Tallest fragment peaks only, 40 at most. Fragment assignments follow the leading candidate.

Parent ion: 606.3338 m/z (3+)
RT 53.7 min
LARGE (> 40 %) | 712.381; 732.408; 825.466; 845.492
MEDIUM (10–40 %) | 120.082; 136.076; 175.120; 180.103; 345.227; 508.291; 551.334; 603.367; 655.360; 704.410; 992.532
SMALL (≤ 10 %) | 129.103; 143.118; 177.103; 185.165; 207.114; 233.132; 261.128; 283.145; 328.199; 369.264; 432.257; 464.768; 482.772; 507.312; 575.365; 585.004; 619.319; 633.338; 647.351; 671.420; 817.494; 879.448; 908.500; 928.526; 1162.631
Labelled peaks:
175.120 y1
345.227 y3
508.291 y4
655.360 y5
712.381 y6
825.466 y7
369.264 b3
603.367 b5
732.408 b6
845.492 b7
992.532 b8
1162.631 b10
328.199 y3-NH3
908.500 y8-CH4SO
928.526 b8-CH4SO
185.165 a2
704.410 a6
817.494 a7
585.004 p-CH4SO^3+
233.132 internal LM[Oxidation]-CO
261.128 internal LM[Oxidation]
120.082 Imm-F
136.076 Imm-Y
Best hit: LVRAYELM[Oxidation]LGFYGIR
Estimated probability: 99%
Modifications: oxidation on M8
Error: +5.0 ppm
Bonds covered: 10 of 14
Observed mass: 1815.980 Da
Residues the ladder does not order: L1-R3, A4-Y5, G13-I14

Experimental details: The sample originates from Homo sapiens. Digested with trypsin. The fragmentation method was HCD.